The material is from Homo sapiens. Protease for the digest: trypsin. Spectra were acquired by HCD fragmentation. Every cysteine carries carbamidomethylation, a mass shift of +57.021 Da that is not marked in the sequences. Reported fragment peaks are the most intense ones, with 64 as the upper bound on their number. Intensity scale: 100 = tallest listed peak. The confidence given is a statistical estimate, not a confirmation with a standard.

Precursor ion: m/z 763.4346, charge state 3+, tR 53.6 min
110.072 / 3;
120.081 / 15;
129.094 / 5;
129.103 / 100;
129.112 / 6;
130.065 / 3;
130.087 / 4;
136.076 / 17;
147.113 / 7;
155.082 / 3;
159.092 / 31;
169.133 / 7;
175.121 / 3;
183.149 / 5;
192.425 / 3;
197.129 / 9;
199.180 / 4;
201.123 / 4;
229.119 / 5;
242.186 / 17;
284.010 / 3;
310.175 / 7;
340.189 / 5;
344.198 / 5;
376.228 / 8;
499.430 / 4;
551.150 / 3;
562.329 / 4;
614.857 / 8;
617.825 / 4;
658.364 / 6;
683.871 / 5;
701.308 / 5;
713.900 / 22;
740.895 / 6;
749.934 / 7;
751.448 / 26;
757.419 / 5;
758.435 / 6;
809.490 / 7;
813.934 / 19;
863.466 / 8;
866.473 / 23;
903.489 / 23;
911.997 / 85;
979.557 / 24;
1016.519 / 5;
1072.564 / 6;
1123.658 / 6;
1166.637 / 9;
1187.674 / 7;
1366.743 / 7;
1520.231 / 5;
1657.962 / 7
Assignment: [-17.0265]-QLLKPVFLNSWIDLRATYK
Chance of being right: 99%
Alternative assignments: none
Theoretical neutral mass: 2287.2729 Da
Cleavages seen: 11 of 18
Taxon: Homo sapiens
Measured neutral mass: 2287.282 Da
Order not shown by the fragments: Q1-K4, N9-S10, L14-T17
Assigned peaks:
ion	m/z
y1-H2O	129.103
y15²⁺	911.997
imm. W	159.092
y6	751.448
y8	979.557
y7	866.473
y15-NH3²⁺	903.489
y13²⁺	813.934
internal LK	242.186
imm. Y	136.076
imm. F	120.081
a2	197.129
y6²⁺	376.228
y14²⁺	863.466
y1	147.113
y2	310.175
b7	809.490
b10	1123.658
y11²⁺	683.871
internal PVF	344.198
precursor-H2O³⁺	757.419
internal ID	229.119
b10²⁺	562.329
y1-NH3	130.087
y10-H2O²⁺	617.825
internal ID-CO	201.123